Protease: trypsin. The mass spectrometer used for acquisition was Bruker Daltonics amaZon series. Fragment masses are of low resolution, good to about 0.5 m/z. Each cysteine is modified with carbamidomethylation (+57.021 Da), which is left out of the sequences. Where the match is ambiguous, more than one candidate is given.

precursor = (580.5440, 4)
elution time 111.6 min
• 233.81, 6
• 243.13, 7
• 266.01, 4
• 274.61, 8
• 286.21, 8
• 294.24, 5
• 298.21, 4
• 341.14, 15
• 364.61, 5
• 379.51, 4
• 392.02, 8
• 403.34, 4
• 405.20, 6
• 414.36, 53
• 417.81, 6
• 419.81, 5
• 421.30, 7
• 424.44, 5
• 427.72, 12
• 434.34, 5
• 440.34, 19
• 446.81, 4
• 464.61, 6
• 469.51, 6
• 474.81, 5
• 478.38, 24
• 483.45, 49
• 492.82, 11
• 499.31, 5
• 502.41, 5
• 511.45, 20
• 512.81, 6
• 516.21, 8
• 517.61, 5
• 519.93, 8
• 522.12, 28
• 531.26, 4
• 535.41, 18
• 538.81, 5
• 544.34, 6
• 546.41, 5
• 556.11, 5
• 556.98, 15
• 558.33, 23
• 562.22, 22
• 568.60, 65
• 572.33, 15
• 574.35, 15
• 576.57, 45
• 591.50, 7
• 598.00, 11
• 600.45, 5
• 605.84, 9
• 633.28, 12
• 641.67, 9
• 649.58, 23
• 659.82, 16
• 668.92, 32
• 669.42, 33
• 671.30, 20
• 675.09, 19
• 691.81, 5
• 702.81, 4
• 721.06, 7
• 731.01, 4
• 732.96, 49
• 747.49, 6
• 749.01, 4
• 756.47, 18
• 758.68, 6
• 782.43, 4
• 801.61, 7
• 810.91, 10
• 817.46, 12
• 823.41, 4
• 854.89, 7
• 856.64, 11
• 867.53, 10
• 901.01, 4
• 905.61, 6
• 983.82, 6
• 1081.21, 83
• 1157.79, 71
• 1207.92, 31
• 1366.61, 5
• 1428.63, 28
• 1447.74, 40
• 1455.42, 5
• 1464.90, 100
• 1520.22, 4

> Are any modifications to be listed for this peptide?
No, none to report.

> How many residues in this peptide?
Length: 20 residues.

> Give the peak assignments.
294.24 b3, 421.30 y3, 511.45 y8++, 522.12 y13+++, 556.98 b10++, 558.33 y4, 633.28 y16+++, 668.92 y11++, 732.96 y12++, 756.47 b7, 782.43 y13++, 801.61 y6, 810.91 y14++, 817.46 b15++, 867.53 y15++, 983.82 b9, 1207.92 y10, 1464.90 y12

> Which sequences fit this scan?
VGHEYLGVQEADGYDKHFVR
Estimated confidence: confident, 99%